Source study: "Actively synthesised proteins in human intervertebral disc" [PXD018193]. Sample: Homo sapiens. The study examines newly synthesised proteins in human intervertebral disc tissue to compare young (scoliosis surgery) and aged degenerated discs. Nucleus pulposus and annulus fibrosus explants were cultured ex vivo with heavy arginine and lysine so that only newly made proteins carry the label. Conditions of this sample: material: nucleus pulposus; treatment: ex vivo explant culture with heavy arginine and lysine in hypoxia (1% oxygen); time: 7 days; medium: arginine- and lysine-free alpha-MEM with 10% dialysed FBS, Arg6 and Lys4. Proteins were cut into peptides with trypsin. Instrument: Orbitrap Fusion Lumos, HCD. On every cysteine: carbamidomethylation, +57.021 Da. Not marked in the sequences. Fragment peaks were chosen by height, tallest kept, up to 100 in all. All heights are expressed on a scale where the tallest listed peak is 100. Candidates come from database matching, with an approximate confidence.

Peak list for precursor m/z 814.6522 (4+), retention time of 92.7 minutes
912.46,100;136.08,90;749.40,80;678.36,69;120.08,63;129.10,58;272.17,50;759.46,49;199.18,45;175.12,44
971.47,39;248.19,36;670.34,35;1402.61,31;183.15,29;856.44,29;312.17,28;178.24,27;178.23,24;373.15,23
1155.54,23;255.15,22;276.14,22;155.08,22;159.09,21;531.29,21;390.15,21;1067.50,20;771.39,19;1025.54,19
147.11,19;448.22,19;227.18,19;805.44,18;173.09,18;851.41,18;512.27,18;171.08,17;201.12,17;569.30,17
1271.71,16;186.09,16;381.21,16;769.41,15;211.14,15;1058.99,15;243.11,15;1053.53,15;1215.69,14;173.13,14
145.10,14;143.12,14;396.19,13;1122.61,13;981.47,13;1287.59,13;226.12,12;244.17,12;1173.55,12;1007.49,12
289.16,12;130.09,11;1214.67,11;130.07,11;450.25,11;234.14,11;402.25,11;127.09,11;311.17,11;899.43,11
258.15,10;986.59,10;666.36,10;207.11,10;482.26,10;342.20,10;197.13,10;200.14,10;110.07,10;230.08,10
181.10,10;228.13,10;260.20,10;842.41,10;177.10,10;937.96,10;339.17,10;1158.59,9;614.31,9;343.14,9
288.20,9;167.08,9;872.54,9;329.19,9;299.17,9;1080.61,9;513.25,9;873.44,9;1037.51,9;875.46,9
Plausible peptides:
1. TAFQISM(ox)AKPRPNSAEESN(deam)GPIYAFENLR (weak, 55%)
2. TAFQISMAKP(ox)RPNSAEESN(deam)GPIYAFENLR (very weak, 20%)
3. TAFQISMAKPRP(ox)NSAEESN(deam)GPIYAFENLR (very weak, 20%)
The doubt is over which residue is modified.
Source protein: Cartilage intermediate layer protein 1 (CILP, O75339) | Protein's organism: Homo sapiens
Ions assigned, taking the likeliest candidate:
m/z 175.12: y1
m/z 288.20: y2
m/z 402.25: y3
m/z 531.29: y4
m/z 678.36: y5
m/z 749.40: y6
m/z 912.46: y7
m/z 1025.54: y8
m/z 1122.61: y9
m/z 899.43: y16^2+
m/z 173.09: b2
m/z 448.22: b4
m/z 873.44: b16^2+
m/z 937.96: b17^2+
m/z 981.47: b18^2+
m/z 1067.50: b20^2+
m/z 155.08: b2-H2O
m/z 1058.99: b20-NH3^2+
m/z 145.10: a2
m/z 120.08: Imm-F
m/z 136.08: Imm-Y